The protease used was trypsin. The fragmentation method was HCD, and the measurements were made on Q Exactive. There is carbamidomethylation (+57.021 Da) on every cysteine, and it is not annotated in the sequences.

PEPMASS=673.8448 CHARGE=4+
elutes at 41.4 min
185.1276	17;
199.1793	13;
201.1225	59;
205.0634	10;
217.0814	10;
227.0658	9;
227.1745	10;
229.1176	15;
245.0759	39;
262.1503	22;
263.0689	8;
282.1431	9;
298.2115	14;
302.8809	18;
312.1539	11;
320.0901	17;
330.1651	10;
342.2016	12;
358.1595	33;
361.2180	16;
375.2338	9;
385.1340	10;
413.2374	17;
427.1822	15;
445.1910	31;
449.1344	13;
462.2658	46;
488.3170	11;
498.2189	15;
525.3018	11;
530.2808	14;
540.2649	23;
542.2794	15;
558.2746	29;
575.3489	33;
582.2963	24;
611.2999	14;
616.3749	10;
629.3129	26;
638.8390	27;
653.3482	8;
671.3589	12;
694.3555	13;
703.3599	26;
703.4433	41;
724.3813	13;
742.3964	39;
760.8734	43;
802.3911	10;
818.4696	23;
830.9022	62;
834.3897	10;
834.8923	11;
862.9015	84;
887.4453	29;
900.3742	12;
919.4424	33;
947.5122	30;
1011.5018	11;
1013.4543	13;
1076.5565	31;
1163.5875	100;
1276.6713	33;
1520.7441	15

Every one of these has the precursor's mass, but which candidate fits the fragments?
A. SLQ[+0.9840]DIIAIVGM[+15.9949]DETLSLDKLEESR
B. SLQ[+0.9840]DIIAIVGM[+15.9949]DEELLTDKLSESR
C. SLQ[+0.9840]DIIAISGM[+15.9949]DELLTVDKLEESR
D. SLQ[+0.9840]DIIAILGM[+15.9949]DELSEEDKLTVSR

Choice D, SLQ[+0.9840]DIIAILGM[+15.9949]DELSEEDKLTVSR. In terms of matched b and y ions, the counts are 10 for A, 9 for B, 10 for C and 25 for D.

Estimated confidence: 0.99
Marked peaks: 1163.5875 [y10], 862.9015 [y15++], 830.9022 [y15-CH4SO++], 201.1225 [b2], 462.2658 [y4], 760.8734 [y13++], 703.4433 [y6], 742.3964 [b7], 245.0759 [internal Q[+0.9840]D], 575.3489 [y5], 919.4424 [y16++], 358.1595 [internal LQ[+0.9840]D], 1276.6713 [y11], 1076.5565 [y9], 445.1910 [b4], 947.5122 [y8], 558.2746 [b5], 887.4453 [y16-CH4SO++], 638.8390 [y11++], 703.3599 [y12++], 582.2963 [y10++], 818.4696 [y7], 540.2649 [b5-H2O], 262.1503 [y2], 320.0901 [internal GM[+15.9949]D], 185.1276 [internal IA], 413.2374 [internal DIIA], 361.2180 [y3], 427.1822 [b4-H2O], 1520.7441 [y13], 229.1176 [internal DI], 530.2808 [a5], 298.2115 [internal IIA], 724.3813 [b7-H2O], 694.3555 [y12-H2O++], 199.1793 [internal II-CO], 449.1344 [internal GM[+15.9949]DE], 342.2016 [internal DII], 671.3589 [b6], 834.8923 [y14++ M+1], 312.1539 [b3-H2O], 1011.5018 [y18++], 802.3911 [y14-CH4SO++], 217.0814 [internal SE], 330.1651 [b3], 227.1745 [internal II], 205.0634 [internal GM[+15.9949]], 834.3897 [y14++], 263.0689 [internal M[+15.9949]D], 653.3482 [b6-H2O]